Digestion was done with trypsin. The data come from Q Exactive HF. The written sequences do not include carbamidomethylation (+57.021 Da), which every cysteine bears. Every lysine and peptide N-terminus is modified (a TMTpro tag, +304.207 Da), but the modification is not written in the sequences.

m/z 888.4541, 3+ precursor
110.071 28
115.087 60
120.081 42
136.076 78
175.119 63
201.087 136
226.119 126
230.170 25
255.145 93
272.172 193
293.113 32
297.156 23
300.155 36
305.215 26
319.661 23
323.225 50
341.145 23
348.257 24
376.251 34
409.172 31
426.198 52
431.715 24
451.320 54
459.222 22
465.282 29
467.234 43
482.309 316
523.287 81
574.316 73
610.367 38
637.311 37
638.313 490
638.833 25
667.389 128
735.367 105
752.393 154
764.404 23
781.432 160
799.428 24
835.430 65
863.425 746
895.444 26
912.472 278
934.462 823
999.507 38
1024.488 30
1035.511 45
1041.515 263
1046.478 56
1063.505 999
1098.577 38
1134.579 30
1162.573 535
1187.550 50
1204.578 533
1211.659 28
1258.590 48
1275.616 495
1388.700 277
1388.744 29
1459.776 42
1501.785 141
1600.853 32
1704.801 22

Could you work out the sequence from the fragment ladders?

In neutral form, the 3+ precursor at m/z 888.4541 has a mass of 2662.340 Da.

y series | from C-terminus | start H2O + H+ (19.018):
y1 175.119: +156.101 = R
y2 272.172: +97.053 = P
y4 482.309: +210.137 = perhaps L/I + P (order unknown)
y5 610.367: +128.058 = Q
y6 667.389: +57.022 = G
y7 781.432: +114.043 = N
y8 912.472: +131.040 = M
y9 1041.515: +129.043 = E
y10 1204.578: +163.063 = Y
y11 1275.616: +71.038 = A
y12 1388.700: +113.084 = L/I
y13 1501.785: +113.085 = L/I
y14 1600.853: +99.068 = V
Intact peptide (MH+) less the final y ion: 1062.49 = a stretch of undetermined residues

b series | from N-terminus | start H+ (1.007):
b1 376.251: +375.244 = A with the terminal +304.21
b2 523.287: +147.036 = M(+15.99)
b3 638.313: +115.026 = D
b4 735.367: +97.054 = P
b5 863.425: +128.058 = Q
b6 934.462: +71.037 = A
b7 1063.505: +129.043 = E
b8 1162.573: +99.068 = V
b10 1388.744: +226.171 = tentatively L/I + L/I
b11 1459.776: +71.032 = A

Reading, N- to C-terminus: AM(ox)DPQAEVLLAYEMNGQ<gap 210.137>PR (unresolved stretches are given as masses). Mass does not tell L from I, so L stands for either.

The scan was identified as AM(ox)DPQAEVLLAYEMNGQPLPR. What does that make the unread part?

PL weighs 210.137, for the gap of 210.137.
Whole peptide: calculated 2662.342 Da, measured 2662.340.

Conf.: 0.99
Explained peaks:
  1063.505 b7
  934.462 b6
  863.425 b5
  1162.573 b8
  1204.578 y10
  1275.616 y11
  638.313 b3
  482.309 y4
  912.472 y8
  1388.700 y12
  1041.515 y9
  272.172 y2
  781.432 y7
  1501.785 y13
  201.087 internal AE
  667.389 y6
  226.119 internal PQ
  735.367 b4
  255.145 y2-NH3
  523.287 b2
  136.076 imm Y
  574.316 b3-CH4SO
  835.430 a5
  175.119 y1
  1046.478 b7-NH3
  426.198 internal PQAE
  1187.550 y10-NH3
  1258.590 y11-NH3
  1035.511 a7
  1459.776 b11
  610.367 y5
  999.507 b7-CH4SO
  1098.577 b8-CH4SO
  300.155 internal AEV
  376.251 b1
  1600.853 y14
  293.113 internal YE
  1134.579 a8
  1024.488 y9-NH3
  1388.744 b10
  465.282 y4-NH3
  1211.659 b9-CH4SO
  305.215 intact tag
  895.444 y8-NH3
  799.428 b5-CH4SO
  348.257 a1
  764.404 y7-NH3
  297.156 internal PQA
  341.145 internal DPQ